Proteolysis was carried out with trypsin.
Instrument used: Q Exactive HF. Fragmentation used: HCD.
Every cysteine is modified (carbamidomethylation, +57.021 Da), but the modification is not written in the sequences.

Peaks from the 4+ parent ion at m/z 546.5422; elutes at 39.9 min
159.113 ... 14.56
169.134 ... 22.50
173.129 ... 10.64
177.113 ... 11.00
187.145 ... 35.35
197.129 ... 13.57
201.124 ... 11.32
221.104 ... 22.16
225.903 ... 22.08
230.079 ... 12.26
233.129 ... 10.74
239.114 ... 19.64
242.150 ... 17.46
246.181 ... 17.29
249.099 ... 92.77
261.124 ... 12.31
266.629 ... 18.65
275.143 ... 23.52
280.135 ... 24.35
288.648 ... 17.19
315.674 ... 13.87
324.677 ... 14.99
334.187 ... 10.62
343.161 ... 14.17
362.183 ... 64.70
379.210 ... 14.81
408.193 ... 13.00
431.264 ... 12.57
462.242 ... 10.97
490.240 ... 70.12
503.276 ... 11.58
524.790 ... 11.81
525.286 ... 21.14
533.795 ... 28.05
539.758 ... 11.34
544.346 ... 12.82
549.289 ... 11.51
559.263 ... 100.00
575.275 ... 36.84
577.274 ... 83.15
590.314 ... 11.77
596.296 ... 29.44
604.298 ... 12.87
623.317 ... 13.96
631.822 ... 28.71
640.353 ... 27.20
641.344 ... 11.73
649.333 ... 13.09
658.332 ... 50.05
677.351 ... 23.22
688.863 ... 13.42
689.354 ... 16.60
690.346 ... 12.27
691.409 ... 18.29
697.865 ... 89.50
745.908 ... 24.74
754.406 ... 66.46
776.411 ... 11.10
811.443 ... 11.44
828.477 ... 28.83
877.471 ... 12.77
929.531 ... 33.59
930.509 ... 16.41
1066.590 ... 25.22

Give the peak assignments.
y_2 at 246.18 | y_3^2 at 159.11 | y_4 at 431.26 | y_5 at 544.35 | y_6 at 691.41 | y_7 at 828.48 | y_8 at 929.53 | y_9 at 1066.59 | y_9^2 at 533.80 | y_11^2 at 640.35 | y_12^2 at 697.87 | y_13^2 at 754.41 | y_13^3 at 503.28 | b_2 at 249.10 | b_3 at 362.18 | b_4 at 490.24 | b_5 at 577.27 | y_7-NH3 at 811.44 | y_9-H2O^2 at 524.79 | y_9-NH3^2 at 525.29 | y_12-H2O^2 at 688.86 | y_12-NH3^2 at 689.35 | b_5-H2O at 559.26 | b_5-H2O^2 at 280.14 | b_6-H2O at 658.33 | a_2 at 221.10 | a_3 at 334.19 | internal DN at 230.08 | internal HT at 239.11 | internal IQ at 242.15 | internal LDN at 343.16 | internal HIQ at 379.21

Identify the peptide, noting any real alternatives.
{"[Gln->pyro-Glu]-QHIQSVLDNVHTHFINAVK": 0.99}

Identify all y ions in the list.
y2, y3, y4, y5, y6, y7, y8, y9, y11, y12 and y13.

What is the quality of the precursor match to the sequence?
theoretical_mz=546.5394; error=+5.2 ppm.